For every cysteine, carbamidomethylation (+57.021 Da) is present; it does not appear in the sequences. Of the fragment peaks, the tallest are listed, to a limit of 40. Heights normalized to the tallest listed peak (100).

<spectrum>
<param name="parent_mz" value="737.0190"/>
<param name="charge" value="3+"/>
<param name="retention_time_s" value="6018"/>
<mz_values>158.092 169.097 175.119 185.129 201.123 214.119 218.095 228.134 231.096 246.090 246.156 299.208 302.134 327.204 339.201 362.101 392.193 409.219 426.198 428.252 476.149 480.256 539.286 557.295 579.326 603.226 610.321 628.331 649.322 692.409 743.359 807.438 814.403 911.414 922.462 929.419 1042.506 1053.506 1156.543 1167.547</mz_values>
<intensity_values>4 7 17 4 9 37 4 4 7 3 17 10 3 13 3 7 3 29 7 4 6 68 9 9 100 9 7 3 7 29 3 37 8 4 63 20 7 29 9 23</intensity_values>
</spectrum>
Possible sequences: {"AAALTEADADLNMDDIVAYAR": 0.99}
Formula: C93H149N25O35S
Share of listed intensity explained: 93%
Bond coverage: 18 of 20
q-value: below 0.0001
Taxon: Bacillus subtilis
Matched peaks:
m/z 158.092: y(1)-NH3
m/z 175.119: y(1)
m/z 185.129: internal AL
m/z 214.119: b(3)
m/z 218.095: internal NM-CO
m/z 228.134: internal LN
m/z 231.096: internal TE
m/z 246.090: internal NM
m/z 246.156: y(2)
m/z 299.208: a(4)
m/z 302.134: internal TEA
m/z 327.204: b(4)
m/z 362.101: internal MDD
m/z 392.193: y(3)-NH3
m/z 409.219: y(3)
m/z 428.252: b(5)
m/z 476.149: internal NMDD
m/z 480.256: y(4)
m/z 539.286: b(6)-H2O
m/z 557.295: b(6)
m/z 579.326: y(5)
m/z 610.321: b(7)-H2O
m/z 628.331: b(7)
m/z 692.409: y(6)
m/z 743.359: b(8)
m/z 807.438: y(7)
m/z 814.403: b(9)
m/z 911.414: b(10)-H2O
m/z 922.462: y(8)
m/z 929.419: b(10)
m/z 1042.506: b(11)
m/z 1053.506: y(9)
m/z 1156.543: b(12)
m/z 1167.547: y(10)

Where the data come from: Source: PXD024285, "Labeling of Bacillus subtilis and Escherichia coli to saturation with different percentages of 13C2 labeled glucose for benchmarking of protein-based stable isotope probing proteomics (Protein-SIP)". Organisms in this study: Escherichia coli and Bacillus subtilis subsp. subtilis 6051-HGW. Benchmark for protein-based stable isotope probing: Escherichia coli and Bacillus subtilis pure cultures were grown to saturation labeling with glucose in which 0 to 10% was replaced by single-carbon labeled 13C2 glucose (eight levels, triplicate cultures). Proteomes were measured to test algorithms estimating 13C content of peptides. Conditions of this sample: strain: ATCC 6051; material: cells; medium: Bacillus minimal medium with glucose; treatment: glucose-2-13C labeling; dose: 0% 13C2 glucose (natural abundance). Digestion enzyme: trypsin. The instrument was Q Exactive Plus, and the fragmentation method was HCD.